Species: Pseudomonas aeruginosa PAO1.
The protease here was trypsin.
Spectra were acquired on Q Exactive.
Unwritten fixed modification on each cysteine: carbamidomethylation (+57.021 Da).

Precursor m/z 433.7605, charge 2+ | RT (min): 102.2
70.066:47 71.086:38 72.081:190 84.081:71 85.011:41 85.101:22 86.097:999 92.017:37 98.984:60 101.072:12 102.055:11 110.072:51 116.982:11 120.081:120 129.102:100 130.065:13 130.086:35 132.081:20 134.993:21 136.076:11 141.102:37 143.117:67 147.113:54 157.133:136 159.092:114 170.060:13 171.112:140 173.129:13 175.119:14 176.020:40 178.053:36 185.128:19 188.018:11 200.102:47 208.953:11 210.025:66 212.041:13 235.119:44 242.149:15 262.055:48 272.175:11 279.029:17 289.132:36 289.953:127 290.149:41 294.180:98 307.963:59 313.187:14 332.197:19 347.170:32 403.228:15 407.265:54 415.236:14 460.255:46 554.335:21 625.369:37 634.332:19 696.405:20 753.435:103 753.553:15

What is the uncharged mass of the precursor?
865.506 Da, found by subtracting 1.00728 from the m/z and multiplying the difference by 2.

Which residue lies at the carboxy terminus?
Lysine, symbol K.

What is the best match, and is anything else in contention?
LGAAFLFK
How sure: very strong, 99%

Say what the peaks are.
immonium K-NH3 (84.081) | immonium L/I (86.097) | immonium F (120.081) | y1-H2O (129.102) | y1-NH3 (130.086) | a2 (143.117) | y1 (147.113) | b2 (171.112) | int(GAA) (200.102) | b3 (242.149) | int(AAF) (290.149) | y2 (294.180) | b4 (313.187) | int(AFL) (332.197) | int(GAAF) (347.170) | y3 (407.265) | b5 (460.255) | y4 (554.335) | y5 (625.369) | y6 (696.405) | y7 (753.435)

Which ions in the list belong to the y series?
y1, y2, y3, y4, y5, y6 and y7.

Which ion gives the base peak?
m/z 86.097 represents immonium L/I, namely the immonium ion of leucine or isoleucine.